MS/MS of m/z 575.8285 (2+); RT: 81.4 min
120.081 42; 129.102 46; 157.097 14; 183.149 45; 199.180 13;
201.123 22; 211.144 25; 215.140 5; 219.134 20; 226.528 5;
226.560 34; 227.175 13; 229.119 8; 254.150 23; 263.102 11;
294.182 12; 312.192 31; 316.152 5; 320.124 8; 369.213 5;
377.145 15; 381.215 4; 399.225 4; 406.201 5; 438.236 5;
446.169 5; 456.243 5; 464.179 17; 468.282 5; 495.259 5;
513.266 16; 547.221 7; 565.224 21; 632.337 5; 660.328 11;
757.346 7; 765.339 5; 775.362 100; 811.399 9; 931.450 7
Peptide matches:
- LLLPEFAYGK (0.60)
Assigned peaks: 438.236 is y4+; 811.399 is y7+; 406.201 is y7++; 227.175 is b2+; 129.102 is y1-H2O+; 199.180 is a2+; 120.081 is immonium F

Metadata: Biological source: Fervidobacterium pennivorans DSM 9078. Sample conditions: strain: DSM 9078; genome: CP003260. Cleaved with trypsin. Instrument used: Orbitrap Exploris 480.